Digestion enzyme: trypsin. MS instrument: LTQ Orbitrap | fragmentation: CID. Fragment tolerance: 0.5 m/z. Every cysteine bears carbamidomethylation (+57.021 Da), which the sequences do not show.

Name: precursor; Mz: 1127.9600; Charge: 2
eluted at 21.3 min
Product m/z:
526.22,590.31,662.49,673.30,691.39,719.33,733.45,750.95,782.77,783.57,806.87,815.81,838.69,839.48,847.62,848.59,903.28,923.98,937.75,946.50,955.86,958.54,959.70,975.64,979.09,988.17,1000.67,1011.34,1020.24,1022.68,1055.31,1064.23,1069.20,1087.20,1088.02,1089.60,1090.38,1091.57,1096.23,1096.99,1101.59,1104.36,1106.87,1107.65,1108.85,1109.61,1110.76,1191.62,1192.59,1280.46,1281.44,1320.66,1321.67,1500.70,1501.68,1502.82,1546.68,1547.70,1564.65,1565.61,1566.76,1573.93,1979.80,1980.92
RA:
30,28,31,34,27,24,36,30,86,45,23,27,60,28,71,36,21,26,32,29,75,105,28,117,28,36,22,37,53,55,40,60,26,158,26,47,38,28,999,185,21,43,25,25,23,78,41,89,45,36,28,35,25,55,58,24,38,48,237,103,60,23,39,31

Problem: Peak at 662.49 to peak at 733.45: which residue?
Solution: The residue matching the gap of 70.96 is alanine (A), residue mass 71.04.

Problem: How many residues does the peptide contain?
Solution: The peptide has 19 residues.

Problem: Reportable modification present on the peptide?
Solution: Yes. To be listed: oxidation on M8.

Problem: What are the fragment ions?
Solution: y_5 = 662.49, b_6-H2O = 673.30, b_6 = 691.39, y_6 = 733.45, y_13(2+) = 782.77, y_8-NH3 = 958.54, y_8-NH3+i = 959.70, y_8 = 975.64, y_10 = 1191.62, y_10+i = 1192.59, b_11 = 1280.46, b_11+i = 1281.44, y_11 = 1320.66, y_11+i = 1321.67, y_13-H2O = 1546.68, y_13-NH3 = 1547.70, y_13 = 1564.65, y_13+i = 1565.61, b_17 = 1979.80, b_17+i = 1980.92

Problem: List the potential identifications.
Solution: SEESEEPM[+15.9949]ETDQNAKEEEK (confidence 0.99)

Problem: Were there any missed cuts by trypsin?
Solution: The number of missed sites is 1: after K15.

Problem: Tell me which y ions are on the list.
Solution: y5, y6, y8, y10, y11 and y13.